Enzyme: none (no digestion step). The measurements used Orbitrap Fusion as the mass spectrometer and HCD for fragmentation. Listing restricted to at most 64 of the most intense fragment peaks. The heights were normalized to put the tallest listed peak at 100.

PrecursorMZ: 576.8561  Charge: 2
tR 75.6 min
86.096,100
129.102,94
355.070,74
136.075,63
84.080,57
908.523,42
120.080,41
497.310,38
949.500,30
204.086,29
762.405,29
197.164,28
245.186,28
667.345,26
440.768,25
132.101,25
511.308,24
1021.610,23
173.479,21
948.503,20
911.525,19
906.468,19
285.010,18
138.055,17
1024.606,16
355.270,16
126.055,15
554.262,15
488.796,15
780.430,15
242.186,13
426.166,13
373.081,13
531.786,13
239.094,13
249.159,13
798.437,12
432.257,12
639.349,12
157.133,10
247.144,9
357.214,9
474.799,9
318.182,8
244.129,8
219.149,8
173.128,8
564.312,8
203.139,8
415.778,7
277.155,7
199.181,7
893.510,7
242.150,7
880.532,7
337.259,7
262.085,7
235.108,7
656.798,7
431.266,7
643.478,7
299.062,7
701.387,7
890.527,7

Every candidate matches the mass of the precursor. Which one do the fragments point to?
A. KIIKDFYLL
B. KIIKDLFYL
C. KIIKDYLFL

A. How many b and y ions match? 10 for A, 8 for B and 8 for C.

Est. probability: 98%
Peaks accounted for:
  86.096 imm. L/I
  136.075 imm. Y
  84.080 imm. K-NH3
  908.523 b7
  120.080 imm. F
  245.186 y2
  132.101 y1
  511.308 b8++
  1021.610 b8
  911.525 y7
  1024.606 y8
  355.270 b3
  554.262 internal KDFY
  780.430 y6-H2O
  242.186 b2
  426.166 internal DFY
  798.437 y6
  357.214 internal IKD
  893.510 y7-H2O
  880.532 a7
  337.259 b3-H2O